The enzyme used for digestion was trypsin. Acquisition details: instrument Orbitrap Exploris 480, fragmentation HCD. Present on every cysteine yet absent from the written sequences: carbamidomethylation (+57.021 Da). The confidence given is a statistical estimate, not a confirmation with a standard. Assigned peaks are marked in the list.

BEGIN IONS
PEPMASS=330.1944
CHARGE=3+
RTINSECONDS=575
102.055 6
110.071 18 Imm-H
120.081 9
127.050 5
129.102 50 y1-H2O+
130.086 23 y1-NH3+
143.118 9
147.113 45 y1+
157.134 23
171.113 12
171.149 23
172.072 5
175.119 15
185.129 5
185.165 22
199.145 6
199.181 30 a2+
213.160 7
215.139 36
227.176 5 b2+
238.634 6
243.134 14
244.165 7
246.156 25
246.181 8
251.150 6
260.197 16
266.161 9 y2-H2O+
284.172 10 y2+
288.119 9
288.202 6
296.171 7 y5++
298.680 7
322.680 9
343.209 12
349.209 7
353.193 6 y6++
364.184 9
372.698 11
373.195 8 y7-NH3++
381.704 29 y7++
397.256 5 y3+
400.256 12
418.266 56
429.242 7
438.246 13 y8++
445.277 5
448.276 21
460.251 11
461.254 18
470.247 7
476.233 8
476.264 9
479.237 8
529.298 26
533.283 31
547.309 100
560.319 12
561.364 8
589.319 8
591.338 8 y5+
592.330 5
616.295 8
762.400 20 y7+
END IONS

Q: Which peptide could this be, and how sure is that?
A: IIGNGHLHK (99%)

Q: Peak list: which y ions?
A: y1, y2, y3, y5, y6, y7 and y8.

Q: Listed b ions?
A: b2.

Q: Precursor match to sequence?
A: From the calculated m/z, 330.1944, an error of 0.0 ppm follows.